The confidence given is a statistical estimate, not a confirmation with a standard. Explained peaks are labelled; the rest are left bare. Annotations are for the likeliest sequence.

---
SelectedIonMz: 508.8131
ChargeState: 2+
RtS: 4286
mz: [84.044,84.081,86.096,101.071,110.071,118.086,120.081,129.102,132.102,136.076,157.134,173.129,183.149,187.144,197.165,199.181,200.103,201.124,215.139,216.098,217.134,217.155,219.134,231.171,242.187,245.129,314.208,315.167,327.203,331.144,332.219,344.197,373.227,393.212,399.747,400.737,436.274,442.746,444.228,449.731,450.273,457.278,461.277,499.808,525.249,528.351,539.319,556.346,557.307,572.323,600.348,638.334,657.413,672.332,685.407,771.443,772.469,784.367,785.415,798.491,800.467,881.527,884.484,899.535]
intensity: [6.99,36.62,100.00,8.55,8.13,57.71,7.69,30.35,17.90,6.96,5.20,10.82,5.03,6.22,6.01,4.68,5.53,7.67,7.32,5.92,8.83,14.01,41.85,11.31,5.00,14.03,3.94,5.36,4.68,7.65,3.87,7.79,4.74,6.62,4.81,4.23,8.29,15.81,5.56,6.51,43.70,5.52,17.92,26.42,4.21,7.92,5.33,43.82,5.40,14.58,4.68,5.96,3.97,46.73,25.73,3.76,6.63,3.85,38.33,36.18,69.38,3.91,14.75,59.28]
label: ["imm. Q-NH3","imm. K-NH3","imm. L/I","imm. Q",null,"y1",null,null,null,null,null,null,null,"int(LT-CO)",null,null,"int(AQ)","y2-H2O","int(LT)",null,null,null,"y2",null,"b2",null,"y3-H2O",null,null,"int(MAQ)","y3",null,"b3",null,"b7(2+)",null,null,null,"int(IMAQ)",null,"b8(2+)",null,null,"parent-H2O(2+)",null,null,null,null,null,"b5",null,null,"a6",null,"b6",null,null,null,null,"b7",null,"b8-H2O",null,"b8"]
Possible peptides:
1. KIMAQILTV (0.99)
PTMs: none
Molecular formula: C46H85N11O12S
Explained intensity: 51%
Protein: Leucine-rich repeat serine/threonine-protein kinase 2 (LRRK2, Q5S007)
Neutral mass: 1015.612 Da

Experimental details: The origin of the sample is Homo sapiens. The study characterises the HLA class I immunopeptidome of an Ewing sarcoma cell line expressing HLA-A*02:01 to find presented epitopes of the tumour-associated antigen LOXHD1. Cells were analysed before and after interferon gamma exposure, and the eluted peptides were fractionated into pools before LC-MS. Recorded for this sample: run type: fraction series; strain: SK-N-MC expressing HLA-A*02:01; material: cells; health: Ewing sarcoma; treatment: interferon gamma; dose: 100 IU/mL; time: 24 h; extract: HLA class I peptides (bb7.2 immunoprecipitation); fraction: 5. A protease was not used on the sample before the peptides were measured. Measured on Orbitrap Fusion (HCD).